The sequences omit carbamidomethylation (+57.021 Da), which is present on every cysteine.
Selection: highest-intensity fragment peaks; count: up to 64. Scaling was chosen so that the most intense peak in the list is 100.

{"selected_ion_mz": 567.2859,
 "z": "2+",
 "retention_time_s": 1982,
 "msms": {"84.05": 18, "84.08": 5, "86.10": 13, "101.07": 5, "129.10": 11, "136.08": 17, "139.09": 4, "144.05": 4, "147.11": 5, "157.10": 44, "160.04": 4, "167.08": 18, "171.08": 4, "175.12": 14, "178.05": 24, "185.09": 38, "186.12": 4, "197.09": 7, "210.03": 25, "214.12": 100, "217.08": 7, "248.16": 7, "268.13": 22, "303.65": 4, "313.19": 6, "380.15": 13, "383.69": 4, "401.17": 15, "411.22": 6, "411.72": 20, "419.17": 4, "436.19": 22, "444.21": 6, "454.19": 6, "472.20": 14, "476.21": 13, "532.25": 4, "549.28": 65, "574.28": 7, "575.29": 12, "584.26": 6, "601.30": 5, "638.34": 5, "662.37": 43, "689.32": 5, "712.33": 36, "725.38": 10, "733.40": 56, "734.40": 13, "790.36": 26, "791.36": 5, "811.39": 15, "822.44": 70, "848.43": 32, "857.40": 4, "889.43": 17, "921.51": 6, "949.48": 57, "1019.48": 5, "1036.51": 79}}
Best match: PSTDAILTCR
How sure: confident, 99%
Next best: none in contention
Molecular formula: C46H80N14O17S | Theoretical neutral mass: 1132.5547 Da | Matched intensity: 50% | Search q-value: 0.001 | Precursor neutral mass: 1132.557 Da
Peak annotations:
86.10 → immonium L/I
157.10 → a2
167.08 → b2-H2O
175.12 → y1
185.09 → b2
217.08 → int(TD)
268.13 → b3-H2O
401.17 → b4
419.17 → y3-NH3
436.19 → y3
444.21 → a5
454.19 → b5-H2O
472.20 → b5
532.25 → y4-NH3
549.28 → y4
662.37 → y5
733.40 → y6
848.43 → y7
949.48 → y8
1019.48 → y9-NH3
1036.51 → y9

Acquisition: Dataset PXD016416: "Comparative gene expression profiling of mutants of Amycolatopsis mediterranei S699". The sample was taken from Amycolatopsis mediterranei S699. Sample details: material: cells. The protein sample was treated with trypsin for digestion. Instrument for these spectra: Q Exactive.